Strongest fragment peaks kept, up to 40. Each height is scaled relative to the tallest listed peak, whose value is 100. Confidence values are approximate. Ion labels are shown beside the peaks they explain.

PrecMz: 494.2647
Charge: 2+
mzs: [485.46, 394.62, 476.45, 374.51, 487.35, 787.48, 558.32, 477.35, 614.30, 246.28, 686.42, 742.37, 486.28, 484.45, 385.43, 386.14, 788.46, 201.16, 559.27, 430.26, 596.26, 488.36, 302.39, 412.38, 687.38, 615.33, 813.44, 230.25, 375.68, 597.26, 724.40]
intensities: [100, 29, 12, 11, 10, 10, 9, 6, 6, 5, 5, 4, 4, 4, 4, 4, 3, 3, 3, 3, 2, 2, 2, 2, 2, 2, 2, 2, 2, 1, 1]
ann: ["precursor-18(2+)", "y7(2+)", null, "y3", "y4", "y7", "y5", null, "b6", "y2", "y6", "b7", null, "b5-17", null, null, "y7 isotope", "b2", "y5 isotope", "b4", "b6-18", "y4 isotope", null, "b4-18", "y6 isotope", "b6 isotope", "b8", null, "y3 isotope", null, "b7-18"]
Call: AETQALQAR 99%
Calculated mass: 986.5145 Da
Share of listed intensity explained: 86%
Bond coverage: 7 of 8
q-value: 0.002
Protein's organism: Synechocystis sp.
Stretches of unproven order: A1-E2

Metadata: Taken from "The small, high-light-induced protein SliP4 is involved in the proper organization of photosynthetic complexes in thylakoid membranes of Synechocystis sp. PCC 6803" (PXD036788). Sampled organism(s): Synechocystis sp. PCC 6803. The protein sample was treated with trypsin for digestion. The instrument used was LTQ Orbitrap Velos. Fragments were measured at unit resolution, so match them within 0.5 m/z.